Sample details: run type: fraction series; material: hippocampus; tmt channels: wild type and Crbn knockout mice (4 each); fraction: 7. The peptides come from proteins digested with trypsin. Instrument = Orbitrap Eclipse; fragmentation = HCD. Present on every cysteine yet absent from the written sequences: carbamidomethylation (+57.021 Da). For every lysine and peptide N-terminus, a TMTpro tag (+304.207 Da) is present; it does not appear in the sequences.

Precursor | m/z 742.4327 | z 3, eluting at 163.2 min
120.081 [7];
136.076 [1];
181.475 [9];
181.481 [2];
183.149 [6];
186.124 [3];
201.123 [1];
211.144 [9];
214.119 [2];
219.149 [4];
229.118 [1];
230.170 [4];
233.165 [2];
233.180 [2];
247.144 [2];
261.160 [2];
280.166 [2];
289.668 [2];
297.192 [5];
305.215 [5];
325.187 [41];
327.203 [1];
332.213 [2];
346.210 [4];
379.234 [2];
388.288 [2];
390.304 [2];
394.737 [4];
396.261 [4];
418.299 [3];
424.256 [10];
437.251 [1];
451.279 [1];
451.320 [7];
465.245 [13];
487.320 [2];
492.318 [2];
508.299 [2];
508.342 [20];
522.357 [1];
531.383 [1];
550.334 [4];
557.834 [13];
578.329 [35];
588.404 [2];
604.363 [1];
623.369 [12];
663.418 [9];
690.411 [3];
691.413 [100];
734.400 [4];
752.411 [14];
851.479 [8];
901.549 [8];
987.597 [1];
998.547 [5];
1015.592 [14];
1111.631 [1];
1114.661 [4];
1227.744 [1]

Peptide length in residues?
Number of residues: 14.

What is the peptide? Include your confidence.
- CLIPLNVLFVEDGK: confident, 99%

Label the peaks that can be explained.
120.081,immonium F
183.149,int IP-CO
186.124,int NV-CO
201.123,int VE-CO
211.144,int IP
214.119,int NV
219.149,int FV-CO
229.118,int VE
233.165,int LF-CO
247.144,int FV
261.160,int LF
305.215,tag ion
325.187,int PLN
327.203,int LNV
424.256,int PLNV
437.251,a1
451.320,y1
465.245,b1
508.342,y2
550.334,a2
578.329,b2
623.369,y3
663.418,a3
691.413,b3
734.400,y4-H2O
752.411,y4
851.479,y5
901.549,b5
987.597,a6
998.547,y6
1015.592,b6
1111.631,y7
1114.661,b7
1227.744,b8

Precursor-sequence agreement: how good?
The m/z should be 742.4335 in theory, so the error is -1.1 ppm.

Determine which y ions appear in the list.
y1, y2, y3, y4, y5, y6 and y7.

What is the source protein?
AP-2 complex subunit beta (AP2B1, P63010, Homo sapiens), residues 818 to 831; it is shared, with other genes numbering 1.